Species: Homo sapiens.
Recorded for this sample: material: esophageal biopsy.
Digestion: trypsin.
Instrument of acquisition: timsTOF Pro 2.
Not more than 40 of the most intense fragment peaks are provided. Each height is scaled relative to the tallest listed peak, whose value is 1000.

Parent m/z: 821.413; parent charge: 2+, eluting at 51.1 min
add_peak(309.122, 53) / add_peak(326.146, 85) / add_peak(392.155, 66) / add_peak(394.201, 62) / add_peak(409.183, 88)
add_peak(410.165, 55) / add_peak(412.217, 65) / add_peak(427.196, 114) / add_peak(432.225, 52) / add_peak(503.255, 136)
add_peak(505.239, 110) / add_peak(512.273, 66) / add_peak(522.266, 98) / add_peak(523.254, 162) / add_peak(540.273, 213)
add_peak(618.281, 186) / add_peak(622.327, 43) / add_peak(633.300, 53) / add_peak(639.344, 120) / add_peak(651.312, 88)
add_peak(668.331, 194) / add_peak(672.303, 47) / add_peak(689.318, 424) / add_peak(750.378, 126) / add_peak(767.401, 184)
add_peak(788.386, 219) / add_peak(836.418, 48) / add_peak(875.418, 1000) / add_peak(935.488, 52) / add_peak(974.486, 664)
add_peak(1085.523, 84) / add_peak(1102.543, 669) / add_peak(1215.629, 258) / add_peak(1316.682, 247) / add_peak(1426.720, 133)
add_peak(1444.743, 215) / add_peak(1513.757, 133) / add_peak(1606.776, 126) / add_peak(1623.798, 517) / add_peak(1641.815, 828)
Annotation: 503.255 [y4], 618.281 [y5], 689.318 [y6], 974.486 [y9], 668.331 [b6], 1085.523 [y10-H2O], 1513.757 [y14-NH3], 409.183 [b4-NH3], 522.266 [b5-NH3], 651.312 [b6-NH3], 935.488 [b9-H2O], 1641.815 [precursor]
Sequence: (-17.03)-QRASLETAIADAEQR
Posterior probability: 90%
Modifications: cyclisation to pyroglutamate on the N-terminus; Chemical formula: C67H112N22O26; Theoretical neutral mass: 1640.8118 Da; Backbone bonds with an ion: 4 of 14; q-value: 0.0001; Source protein: Keratin, type II cytoskeletal 74 (KRT74, Q7RTS7); Position in protein: 378-392; Taxon: Homo sapiens; Precursor neutral mass: 1640.811 Da; Order not fixed by the main ion series: Q1-E6, T7-I9, A12-R15